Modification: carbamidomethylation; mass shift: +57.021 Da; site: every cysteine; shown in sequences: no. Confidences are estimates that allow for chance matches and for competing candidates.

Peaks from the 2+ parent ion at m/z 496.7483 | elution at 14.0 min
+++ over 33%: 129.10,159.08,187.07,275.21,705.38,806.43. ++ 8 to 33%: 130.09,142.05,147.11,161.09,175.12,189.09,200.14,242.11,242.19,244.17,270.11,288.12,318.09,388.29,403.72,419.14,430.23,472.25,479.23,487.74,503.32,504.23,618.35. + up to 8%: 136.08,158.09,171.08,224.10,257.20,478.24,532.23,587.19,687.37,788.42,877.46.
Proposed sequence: N(+0.98)ATSDDIKK
Confidence in the match: very high, 99%
Formula: C40H69N11O18
Theoretical neutral mass: 991.4822 Da
Precursor error: -0.2 ppm
Explained intensity: 83%
Cleavages seen: 8 of 8
Order not shown by the fragments: none
Fragment ions:
129.10,y1-H2O+
130.09,y1-NH3+
147.11,y1+
159.08,a2+
161.09,TS-CO internal
171.08,TS-H2O internal
187.07,b2+
189.09,TS internal
242.19,IK internal
257.20,y2-H2O+
270.11,b3-H2O+
275.21,y2+
288.12,b3+
318.09,SDD internal
388.29,y3+
403.72,y7++
419.14,TSDD internal
430.23,y8-H2O++
487.74,precursor-H2O++
503.32,y4+
587.19,b6-H2O+
618.35,y5+
687.37,y6-H2O+
705.38,y6+
788.42,y7-H2O+
806.43,y7+
877.46,y8+

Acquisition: The sample was sourced from Homo sapiens. Sample details: clinical group: histologically normal; time: adult; material: retina; extract: SDS-PAGE gel protein fractionation; method: gel fractionation, LTQ Orbitrap Elite; fraction: 20. Cleavage enzyme: trypsin. Precursors were fragmented using HCD.